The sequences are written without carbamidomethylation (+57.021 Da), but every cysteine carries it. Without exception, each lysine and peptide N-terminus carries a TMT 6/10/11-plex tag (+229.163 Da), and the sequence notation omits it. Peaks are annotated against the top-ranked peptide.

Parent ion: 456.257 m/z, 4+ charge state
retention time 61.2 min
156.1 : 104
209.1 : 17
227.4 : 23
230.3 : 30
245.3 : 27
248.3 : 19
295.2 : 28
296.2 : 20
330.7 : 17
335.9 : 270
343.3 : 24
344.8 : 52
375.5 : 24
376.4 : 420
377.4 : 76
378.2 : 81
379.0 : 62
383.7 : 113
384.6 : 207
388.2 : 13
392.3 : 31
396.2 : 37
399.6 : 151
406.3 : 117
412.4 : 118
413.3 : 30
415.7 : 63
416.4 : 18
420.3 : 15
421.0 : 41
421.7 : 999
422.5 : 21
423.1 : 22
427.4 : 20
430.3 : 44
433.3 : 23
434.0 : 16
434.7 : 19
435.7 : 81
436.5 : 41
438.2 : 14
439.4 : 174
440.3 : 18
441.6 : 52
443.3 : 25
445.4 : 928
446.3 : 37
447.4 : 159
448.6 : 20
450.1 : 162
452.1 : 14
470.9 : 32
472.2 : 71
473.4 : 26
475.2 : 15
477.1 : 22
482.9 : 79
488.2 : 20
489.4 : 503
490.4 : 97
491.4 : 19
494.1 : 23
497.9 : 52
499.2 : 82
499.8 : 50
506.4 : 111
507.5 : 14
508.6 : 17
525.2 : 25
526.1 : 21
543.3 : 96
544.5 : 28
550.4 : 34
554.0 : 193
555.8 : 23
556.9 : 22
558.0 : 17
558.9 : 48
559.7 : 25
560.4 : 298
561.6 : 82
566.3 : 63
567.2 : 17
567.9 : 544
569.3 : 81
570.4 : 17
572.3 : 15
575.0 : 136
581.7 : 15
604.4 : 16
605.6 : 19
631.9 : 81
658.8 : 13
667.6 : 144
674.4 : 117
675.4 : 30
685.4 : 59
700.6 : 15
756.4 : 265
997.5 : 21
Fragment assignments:
376.4  y1
489.4  y2
560.4  y3
344.8  y4++
470.9  y6++
506.4  y7++
575.0  y8++
383.7  y8+++
343.3  b1
543.3  b3
674.4  b4
406.3  b5++
997.5  b7
499.2  b7++
567.9  b8++
631.9  b9++
421.7  b9+++
667.6  b10++
445.4  b10+++
377.4  y1 isotope
490.4  y2 isotope
544.5  b3 isotope
561.6  y3 isotope
675.4  b4 isotope
Leading candidate: IEAMHADHQALK - 99%
Molecular formula: C74[13C]8H134N20[15N]2O22S; Monoisotopic mass: 1820.9973 Da; Intensity explained: 57%; Source protein: Intraflagellar transport protein 57 (PAPYR_6447, A0ABQ8UKD1); Residues: 323-334; Observed mass: 1820.999 Da

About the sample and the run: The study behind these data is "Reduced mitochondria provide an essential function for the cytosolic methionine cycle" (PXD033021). Sample origin: Paratrimastix pyriformis. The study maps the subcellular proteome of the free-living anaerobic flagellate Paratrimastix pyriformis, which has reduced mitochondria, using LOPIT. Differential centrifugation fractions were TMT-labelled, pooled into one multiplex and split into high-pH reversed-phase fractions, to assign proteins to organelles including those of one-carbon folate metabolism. Sample details: material: cells; tmt channels: differential centrifugation subcellular fractions (LOPIT). Digestion was done with trypsin. How were the spectra acquired? On Orbitrap Fusion, using CID. Low-resolution MS/MS; allow 0.5 m/z on fragment masses.